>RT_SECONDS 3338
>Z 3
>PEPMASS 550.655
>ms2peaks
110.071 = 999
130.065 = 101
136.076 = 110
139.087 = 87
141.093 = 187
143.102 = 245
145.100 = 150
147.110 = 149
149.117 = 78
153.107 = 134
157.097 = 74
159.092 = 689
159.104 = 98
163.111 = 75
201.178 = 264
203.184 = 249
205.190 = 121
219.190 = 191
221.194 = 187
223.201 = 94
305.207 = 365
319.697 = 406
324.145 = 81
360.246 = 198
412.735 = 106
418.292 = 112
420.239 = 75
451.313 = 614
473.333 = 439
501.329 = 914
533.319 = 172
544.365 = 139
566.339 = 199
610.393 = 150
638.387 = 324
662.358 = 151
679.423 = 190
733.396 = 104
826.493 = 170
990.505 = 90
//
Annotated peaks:
451.31,y1
566.34,y2
679.42,y3
826.49,y4
501.33,b2
638.39,b3
319.70,b3++
412.74,b4++
473.33,a2
610.39,a3
324.15,int(HW)
110.07,immonium H
159.09,immonium W
305.21,tag ion
First choice: (+304.21)-PVHWFLDK(+304.21), probability 0.99
Modifications: an iTRAQ 8-plex tag on the N-terminus and an iTRAQ 8-plex tag on K8
Formula: C66[13C]14H120N18[15N]2O17
Theoretical neutral mass: 1648.9551 Da
Explained intensity: 61%
Bonds covered: 6 of 7
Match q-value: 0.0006

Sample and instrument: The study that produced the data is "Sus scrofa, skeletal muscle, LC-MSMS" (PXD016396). Taxon: Sus scrofa domesticus. Recorded for this sample: run type: fraction series; strain: Duroc x Landrace x Large White crossbred; material: longissimus dorsi skeletal muscle; multiplexed diets: control (1.31% lysine), lysine deficiency (0.83% lysine), lysine rescue, pooled reference; fraction: 8. Peptides were produced with trypsin as the protease. Acquired on Orbitrap Fusion with HCD.